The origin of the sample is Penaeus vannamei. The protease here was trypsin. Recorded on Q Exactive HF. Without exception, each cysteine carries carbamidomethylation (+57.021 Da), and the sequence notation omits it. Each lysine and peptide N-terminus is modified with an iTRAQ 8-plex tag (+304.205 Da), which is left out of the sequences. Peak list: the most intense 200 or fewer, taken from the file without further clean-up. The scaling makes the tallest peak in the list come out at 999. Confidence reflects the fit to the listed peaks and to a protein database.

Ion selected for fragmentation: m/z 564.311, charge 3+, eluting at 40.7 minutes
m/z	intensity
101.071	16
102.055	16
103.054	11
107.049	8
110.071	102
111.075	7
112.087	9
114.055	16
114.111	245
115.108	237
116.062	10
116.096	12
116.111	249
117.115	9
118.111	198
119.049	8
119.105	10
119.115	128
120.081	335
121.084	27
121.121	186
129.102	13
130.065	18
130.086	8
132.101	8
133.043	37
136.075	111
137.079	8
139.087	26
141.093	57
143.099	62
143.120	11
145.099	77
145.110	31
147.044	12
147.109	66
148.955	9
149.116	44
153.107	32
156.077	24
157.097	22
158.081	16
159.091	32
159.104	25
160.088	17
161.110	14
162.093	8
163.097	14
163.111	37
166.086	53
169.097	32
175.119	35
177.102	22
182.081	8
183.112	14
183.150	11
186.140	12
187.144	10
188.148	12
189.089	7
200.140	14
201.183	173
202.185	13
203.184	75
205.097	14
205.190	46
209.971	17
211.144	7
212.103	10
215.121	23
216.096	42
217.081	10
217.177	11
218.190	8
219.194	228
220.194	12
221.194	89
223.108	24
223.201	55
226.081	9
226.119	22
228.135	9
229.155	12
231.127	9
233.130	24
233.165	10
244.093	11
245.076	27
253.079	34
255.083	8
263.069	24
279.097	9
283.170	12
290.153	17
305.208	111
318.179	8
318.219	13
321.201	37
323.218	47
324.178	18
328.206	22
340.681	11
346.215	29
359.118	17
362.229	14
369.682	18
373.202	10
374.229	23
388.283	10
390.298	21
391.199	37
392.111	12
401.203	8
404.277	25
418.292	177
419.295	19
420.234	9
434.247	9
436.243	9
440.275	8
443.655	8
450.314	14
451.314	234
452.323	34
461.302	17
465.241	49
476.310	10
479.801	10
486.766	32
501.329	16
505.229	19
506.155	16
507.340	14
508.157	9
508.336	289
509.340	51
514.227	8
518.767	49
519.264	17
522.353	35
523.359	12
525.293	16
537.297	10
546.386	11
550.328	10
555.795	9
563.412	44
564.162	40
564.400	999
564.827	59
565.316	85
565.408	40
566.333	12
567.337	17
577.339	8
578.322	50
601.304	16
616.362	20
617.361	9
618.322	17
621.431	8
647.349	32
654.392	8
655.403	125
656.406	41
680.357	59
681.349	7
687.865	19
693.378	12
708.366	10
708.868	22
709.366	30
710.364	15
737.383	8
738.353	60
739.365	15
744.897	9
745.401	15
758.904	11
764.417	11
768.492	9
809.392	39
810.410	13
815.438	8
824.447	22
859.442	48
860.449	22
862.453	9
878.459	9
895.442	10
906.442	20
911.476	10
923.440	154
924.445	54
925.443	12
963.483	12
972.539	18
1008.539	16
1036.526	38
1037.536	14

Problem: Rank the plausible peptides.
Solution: IM(+15.99)DENLFGK
Match probability: 0.99

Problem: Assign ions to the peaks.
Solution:
  102.055 imm(E)
  114.111 reporter ion
  115.108 reporter ion
  116.111 reporter ion
  117.115 reporter ion
  118.111 reporter ion
  119.105 reporter ion
  119.115 reporter ion
  121.121 reporter ion
  305.208 cleaved tag
  318.179 int. LFG
  328.206 y(3)^2
  359.118 int. DEN
  390.298 a(1)
  392.111 int. M(+15.99)DE
  418.292 b(1)
  419.295 b(1) iso1
  451.314 y(1)
  501.329 b(2)-CH4SO
  506.155 int. M(+15.99)DEN
  508.336 y(2)
  509.340 y(2) iso1
  655.403 y(3)
  656.406 y(3) iso1
  680.357 b(3)
  745.401 b(4)-CH4SO
  768.492 y(4)
  809.392 b(4)
  859.442 b(5)-CH4SO
  860.449 b(5)-CH4SO iso1
  895.442 a(5)
  923.440 b(5)
  924.445 b(5) iso1
  925.443 b(5) iso2
  1036.526 b(6)
  1037.536 b(6) iso1

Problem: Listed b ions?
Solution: b1, b3, b4, b5 and b6.